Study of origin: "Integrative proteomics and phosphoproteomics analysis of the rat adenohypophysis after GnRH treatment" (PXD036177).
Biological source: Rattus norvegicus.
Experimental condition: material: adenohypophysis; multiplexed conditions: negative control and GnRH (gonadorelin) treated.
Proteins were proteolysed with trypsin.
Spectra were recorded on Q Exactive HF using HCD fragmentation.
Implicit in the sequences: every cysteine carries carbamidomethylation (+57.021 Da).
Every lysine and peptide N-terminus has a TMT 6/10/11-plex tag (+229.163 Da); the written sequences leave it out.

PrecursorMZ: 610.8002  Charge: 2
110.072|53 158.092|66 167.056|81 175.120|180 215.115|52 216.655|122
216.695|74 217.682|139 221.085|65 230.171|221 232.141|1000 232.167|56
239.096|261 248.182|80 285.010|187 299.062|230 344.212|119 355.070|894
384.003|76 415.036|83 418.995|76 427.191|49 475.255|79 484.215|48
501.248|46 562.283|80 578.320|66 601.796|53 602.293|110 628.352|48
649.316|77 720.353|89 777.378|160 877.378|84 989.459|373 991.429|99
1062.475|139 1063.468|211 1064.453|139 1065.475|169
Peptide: NMSSAGPDGR
Confidence in the match: firm, 99%
Modified residues: only the fixed ones
Molecular formula: C45[13C]4H82N15[15N]O18S
Calculated mass: 1219.5818 Da
Share of listed intensity explained: 46%
Bond coverage: 8 of 9
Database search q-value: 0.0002
Protein: Plakophilin-2 (Pkp2, F1M7L9)
Organism: Rattus norvegicus
Observed mass: 1219.586 Da
Order not fixed by the main ion series: P7-D8
Annotated peaks: y1-NH3 at 158.092; y1 at 175.120; y2-NH3 at 215.115; intact tag at 230.171; y2 at 232.141; b1 at 344.212; y4-NH3 at 427.191; b2 at 475.255; y5-NH3 at 484.215; y5 at 501.248; b3 at 562.283; p-H2O^2 at 601.796; p-NH3^2 at 602.293; b4 at 649.316; b5 at 720.353; b6 at 777.378; y9 at 877.378; b8 at 989.459